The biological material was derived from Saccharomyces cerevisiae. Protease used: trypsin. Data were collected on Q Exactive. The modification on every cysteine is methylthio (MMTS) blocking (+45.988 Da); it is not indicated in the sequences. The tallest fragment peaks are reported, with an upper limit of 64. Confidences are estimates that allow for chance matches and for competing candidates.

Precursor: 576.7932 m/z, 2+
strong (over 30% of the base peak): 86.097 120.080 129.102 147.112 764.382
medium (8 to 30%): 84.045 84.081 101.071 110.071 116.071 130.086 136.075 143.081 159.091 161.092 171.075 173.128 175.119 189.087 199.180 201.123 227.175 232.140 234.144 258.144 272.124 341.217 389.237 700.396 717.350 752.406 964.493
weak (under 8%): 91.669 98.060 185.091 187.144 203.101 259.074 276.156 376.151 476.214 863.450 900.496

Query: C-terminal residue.
Residue: lysine (K).

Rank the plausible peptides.
STTVM[+15.9949]DILEK
How sure: high, 99%

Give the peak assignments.
ion	m/z
E-H2O immonium	84.05
K-NH3 immonium	84.08
L/I immonium	86.10
y1-H2O+	129.10
y1-NH3+	130.09
y1+	147.11
a2+	161.09
b2-H2O+	171.08
b2+	189.09
y2-H2O+	258.14
b3-H2O+	272.12
y2+	276.16
int M[+15.9949]DI	376.15
y3+	389.24
y6+	764.38
y7+	863.45
y8-CH4SO+	900.50
y8+	964.49

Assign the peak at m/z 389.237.
That's y3+ at m/z 389.237, in other words the last 3 residues (LEK), charge 1+.

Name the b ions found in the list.
b2.